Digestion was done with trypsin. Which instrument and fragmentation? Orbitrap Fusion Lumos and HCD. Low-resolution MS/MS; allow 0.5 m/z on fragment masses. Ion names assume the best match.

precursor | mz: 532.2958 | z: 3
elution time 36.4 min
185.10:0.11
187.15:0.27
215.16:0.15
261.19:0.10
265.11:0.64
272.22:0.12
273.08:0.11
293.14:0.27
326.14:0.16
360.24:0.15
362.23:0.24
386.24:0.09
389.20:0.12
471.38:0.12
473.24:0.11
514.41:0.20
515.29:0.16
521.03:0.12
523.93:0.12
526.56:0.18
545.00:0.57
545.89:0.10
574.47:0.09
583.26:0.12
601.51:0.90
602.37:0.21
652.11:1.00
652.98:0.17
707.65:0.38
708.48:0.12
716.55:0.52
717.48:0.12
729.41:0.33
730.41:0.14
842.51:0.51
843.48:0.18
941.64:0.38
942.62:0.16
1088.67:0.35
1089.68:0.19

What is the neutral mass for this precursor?
1593.866 Da. Working: subtract the proton mass 1.00728 from the m/z, then multiply by 3.

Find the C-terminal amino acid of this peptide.
K (lysine).

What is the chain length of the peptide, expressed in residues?
Residues: 13.

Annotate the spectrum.
m/z 389.20: y3 +LEK
m/z 729.41: y6 +KPD
m/z 842.51: y7 +L
m/z 941.64: y8 +V
m/z 471.38: y8²⁺
m/z 1088.67: y9 +F
m/z 545.00: y9²⁺
m/z 601.51: y10²⁺ +L
m/z 652.11: y11²⁺ +T
m/z 716.55: y12²⁺ +E
m/z 293.14: b2 +YE
m/z 583.26: y5-H2O
m/z 707.65: y12-H2O²⁺
m/z 265.11: a2
m/z 526.56: precursor-H2O³⁺
m/z 730.41: y6+i
m/z 843.48: y7+i
m/z 942.62: y8+i
m/z 1089.68: y9+i

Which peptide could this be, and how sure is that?
YETLFVLKPDLEK (firm, 99%)

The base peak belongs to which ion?
The peak at m/z 652.11 comes from y11²⁺, that is, the last 11 residues (TLFVLKPDLEK), charge 2+.

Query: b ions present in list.
b2.